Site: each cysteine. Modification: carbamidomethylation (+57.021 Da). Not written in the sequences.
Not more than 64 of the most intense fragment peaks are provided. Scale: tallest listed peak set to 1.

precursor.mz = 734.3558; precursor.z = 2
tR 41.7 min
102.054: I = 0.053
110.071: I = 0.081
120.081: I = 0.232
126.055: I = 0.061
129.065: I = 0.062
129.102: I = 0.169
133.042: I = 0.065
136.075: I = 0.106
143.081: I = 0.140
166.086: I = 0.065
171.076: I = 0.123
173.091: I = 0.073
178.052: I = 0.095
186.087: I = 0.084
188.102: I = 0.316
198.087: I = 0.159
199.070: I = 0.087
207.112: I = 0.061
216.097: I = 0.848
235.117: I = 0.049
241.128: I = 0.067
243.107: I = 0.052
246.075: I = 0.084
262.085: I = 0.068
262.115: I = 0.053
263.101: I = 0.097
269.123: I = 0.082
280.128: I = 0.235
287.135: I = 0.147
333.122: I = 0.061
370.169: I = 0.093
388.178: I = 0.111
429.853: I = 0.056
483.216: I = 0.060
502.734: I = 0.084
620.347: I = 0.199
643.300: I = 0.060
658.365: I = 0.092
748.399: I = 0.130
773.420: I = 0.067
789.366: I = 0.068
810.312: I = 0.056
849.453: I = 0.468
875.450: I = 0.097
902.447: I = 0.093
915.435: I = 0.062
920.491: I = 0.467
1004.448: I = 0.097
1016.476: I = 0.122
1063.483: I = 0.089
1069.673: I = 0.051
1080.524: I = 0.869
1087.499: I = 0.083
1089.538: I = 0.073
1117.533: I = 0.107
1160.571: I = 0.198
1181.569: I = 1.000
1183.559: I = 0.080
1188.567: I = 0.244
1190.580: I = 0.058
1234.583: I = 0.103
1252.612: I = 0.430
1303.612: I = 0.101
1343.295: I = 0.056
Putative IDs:
  NTATCATQRLANF (prob. 0.99)
PTMs: only the fixed ones
Monoisotopic mass: 1466.6936 Da
Precursor error: +2.3 ppm
Bonds covered: 11 of 12
Neutral mass: 1466.697 Da
Marked peaks: imm. F 120.081, imm. C(cam) 133.042, y1 166.086, internal TA 173.091, internal AN 186.087, a2 188.102, b2-18 198.087, b2-17 199.070, b2 216.097, internal TC 262.085, y2-18 262.115, y2-17 263.101, b3-18 269.123, y2 280.128, b3 287.135, internal ATC 333.122, b4-18 370.169, b4 388.178, b9^2+ 502.734, y5 620.347, b12-17^2+ 643.300, y6 748.399, y7 849.453, y8 920.491, b9 1004.448, y9-17 1063.483, y9 1080.524, a10 1089.538, b10 1117.533, y10 1181.569, b11 1188.567, y11-18 1234.583, y11 1252.612

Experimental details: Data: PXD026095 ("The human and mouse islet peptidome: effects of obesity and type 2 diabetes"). Organisms in this study: Homo sapiens and Mus musculus. Peptides analyzed as is, no protease digest. Acquired on Q Exactive.